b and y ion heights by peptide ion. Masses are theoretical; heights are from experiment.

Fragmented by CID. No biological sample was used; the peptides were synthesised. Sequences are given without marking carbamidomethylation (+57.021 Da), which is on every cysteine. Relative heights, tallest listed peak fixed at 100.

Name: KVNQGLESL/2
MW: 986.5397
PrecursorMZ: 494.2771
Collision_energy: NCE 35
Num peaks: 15
219.134 53 y(2)
228.171 6 b(2)
342.214 11 b(3)
348.177 29 y(3)
385.214 3 b(7)^2+
428.730 35 b(8)^2+
461.261 3 y(4)
470.272 14 b(4)
518.282 11 y(5)
527.294 3 b(5)
640.378 67 b(6)
646.341 12 y(6)
760.384 15 y(7)
769.420 100 b(7)
856.452 45 b(8)

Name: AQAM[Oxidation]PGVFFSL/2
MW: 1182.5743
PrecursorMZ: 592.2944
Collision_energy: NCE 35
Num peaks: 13
200.103 2 b(2)
219.134 7 y(2)
271.140 3 b(3)
366.202 6 y(3)
418.175 36 b(4)
513.271 92 y(4)
572.250 2 b(6)
671.318 100 b(7)
766.413 45 y(7)
818.387 11 b(8)
913.449 3 y(8)
965.455 8 b(9)
1052.487 2 b(10)

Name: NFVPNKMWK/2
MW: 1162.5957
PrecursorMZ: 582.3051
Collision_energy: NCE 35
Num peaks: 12
262.119 19 b(2)
333.192 3 y(2)
361.187 36 b(3)
402.215 4 y(6)^2+
451.749 15 y(7)^2+
464.233 2 y(3)
525.284 6 y(8)^2+
706.370 1 y(5)
803.423 100 y(6)
831.418 3 b(7)
902.492 23 y(7)
1017.497 5 b(8)

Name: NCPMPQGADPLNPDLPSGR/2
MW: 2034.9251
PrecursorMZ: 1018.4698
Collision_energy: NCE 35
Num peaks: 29
372.134 1 b(3)
416.225 30 y(4)
503.174 8 b(4)
529.309 38 y(5)
644.336 2 y(6)
654.831 1 y(13)^2+
718.860 1 y(14)^2+
728.285 6 b(6)
741.389 88 y(7)
767.386 26 y(15)^2+
785.307 2 b(7)
832.907 3 y(16)^2+
855.432 18 y(8)
856.344 12 b(8)
881.433 100 y(17)^2+
961.448 12 y(18)^2+
968.516 3 y(9)
971.371 34 b(9)
1065.569 71 y(10)
1180.596 23 y(11)
1181.508 13 b(11)
1251.633 4 y(12)
1295.551 52 b(12)
1308.654 14 y(13)
1436.713 1 y(14)
1507.630 18 b(14)
1533.766 47 y(15)
1620.714 29 b(15)
1761.859 10 y(17)

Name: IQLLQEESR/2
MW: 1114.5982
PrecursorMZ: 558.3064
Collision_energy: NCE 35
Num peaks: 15
242.150 39 b(2)
262.151 5 y(2)
355.234 25 b(3)
391.194 6 y(3)
468.318 10 b(4)
501.764 10 y(8)^2+
520.236 12 y(4)
596.377 4 b(5)
648.295 29 y(5)
725.419 2 b(6)
761.379 43 y(6)
854.462 4 b(7)
874.463 100 y(7)
941.494 2 b(8)
1002.521 2 y(8)

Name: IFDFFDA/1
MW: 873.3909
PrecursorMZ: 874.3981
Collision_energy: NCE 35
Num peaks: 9
261.160 1 b(2)
352.150 2 y(3)
376.187 19 b(3)
499.219 6 y(4)
523.255 37 b(4)
614.246 11 y(5)
670.324 97 b(5)
761.314 3 y(6)
785.350 100 b(6)

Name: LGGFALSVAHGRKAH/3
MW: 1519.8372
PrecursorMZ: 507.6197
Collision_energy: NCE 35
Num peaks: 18
171.113 6 b(2)
228.134 5 b(3)
284.669 1 y(5)^2+
353.199 3 y(6)^2+
375.203 5 b(4)
388.717 5 y(7)^2+
438.252 5 y(8)^2+
446.240 8 b(5)
481.768 25 y(9)^2+
538.310 40 y(10)^2+
559.324 5 b(6)
568.331 2 y(5)
573.828 74 y(11)^2+
647.362 31 y(12)^2+
675.873 82 y(13)^2+
683.391 4 b(14)^2+
704.384 92 y(14)^2+
705.390 100 y(6)